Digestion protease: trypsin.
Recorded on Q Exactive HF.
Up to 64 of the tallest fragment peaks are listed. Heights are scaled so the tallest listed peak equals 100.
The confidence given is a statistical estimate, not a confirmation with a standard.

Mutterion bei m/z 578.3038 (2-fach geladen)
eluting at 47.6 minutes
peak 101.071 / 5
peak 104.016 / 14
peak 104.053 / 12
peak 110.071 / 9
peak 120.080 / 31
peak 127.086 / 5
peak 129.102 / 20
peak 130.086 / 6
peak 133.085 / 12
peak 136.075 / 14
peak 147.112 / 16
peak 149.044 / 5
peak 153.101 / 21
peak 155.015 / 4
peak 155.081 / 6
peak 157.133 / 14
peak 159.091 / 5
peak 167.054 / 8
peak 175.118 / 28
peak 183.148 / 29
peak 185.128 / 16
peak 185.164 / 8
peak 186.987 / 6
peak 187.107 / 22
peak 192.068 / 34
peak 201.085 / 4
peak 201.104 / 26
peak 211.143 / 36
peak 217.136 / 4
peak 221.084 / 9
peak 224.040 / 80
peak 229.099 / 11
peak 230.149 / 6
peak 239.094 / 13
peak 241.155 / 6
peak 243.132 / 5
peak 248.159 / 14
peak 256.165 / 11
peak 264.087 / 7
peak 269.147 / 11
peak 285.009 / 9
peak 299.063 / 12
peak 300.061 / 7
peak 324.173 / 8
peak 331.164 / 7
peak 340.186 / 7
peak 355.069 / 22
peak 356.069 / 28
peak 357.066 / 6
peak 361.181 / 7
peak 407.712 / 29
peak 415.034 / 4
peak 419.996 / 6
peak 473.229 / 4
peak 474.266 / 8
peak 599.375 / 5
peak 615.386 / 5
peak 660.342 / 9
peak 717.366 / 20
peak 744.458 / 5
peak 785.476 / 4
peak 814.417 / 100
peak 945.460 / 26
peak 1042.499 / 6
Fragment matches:
175.118	y1
361.181	y3
474.266	y4
660.342	y5
717.366	y6
814.417	y7
407.712	y7(2+)
945.460	y8
473.229	y8(2+)
1042.499	y9
211.143	b2
324.173	b3-18
183.148	a2
104.053	imm. M
159.091	imm. W
Putative peptide: LPMPGWLADR [very high, 99%]
Modified residues: none
Chemical formula: C53H82N14O13S
Precursor mass error: +2.1 ppm
Bonds covered: 8 of 9
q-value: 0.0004
Observed mass: 1154.593 Da
Order not fixed by the main ion series: A8-D9